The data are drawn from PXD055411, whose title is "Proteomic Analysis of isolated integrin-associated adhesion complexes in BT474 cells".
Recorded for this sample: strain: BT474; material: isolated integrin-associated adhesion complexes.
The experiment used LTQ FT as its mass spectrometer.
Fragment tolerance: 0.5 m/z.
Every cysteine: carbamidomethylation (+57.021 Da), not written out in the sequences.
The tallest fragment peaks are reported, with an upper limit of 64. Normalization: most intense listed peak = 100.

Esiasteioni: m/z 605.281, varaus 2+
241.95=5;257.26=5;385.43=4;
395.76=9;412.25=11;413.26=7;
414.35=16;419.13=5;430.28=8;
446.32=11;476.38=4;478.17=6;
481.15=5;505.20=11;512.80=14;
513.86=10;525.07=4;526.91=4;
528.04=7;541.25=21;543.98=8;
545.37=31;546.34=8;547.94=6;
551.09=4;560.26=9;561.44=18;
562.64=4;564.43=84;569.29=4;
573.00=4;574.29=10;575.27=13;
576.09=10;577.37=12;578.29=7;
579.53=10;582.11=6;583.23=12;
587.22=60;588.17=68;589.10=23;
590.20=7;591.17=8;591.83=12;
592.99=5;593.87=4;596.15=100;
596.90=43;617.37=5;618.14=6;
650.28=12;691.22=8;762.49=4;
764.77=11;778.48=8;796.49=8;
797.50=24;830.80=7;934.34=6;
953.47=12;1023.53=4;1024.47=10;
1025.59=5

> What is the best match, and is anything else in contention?
GQAGVM[+15.9949]GFP[+15.9949]GP[+15.9949]K[+15.9949] (secure)

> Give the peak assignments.
446.32 is y4+; 650.28 is y6+; 797.50 is y7+; 953.47 is y9+; 1024.47 is y10+; 512.80 is y10++; 257.26 is b3+; 560.26 is b6+; 617.37 is b7+; 934.34 is b10+; 575.27 is y5-H2O+; 385.43 is a5+; 596.15 is precursor-H2O++; 1025.59 is y10+ isotope

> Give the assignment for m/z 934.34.
m/z 934.34 is identified as b10+, representing the first 10 residues (GQAGVMGFPG), charge 1+.

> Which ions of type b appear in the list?
b3, b6, b7 and b10.

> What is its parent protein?
Collagen alpha-1(I) chain (COL1A1, P02452), residues 575 to 586.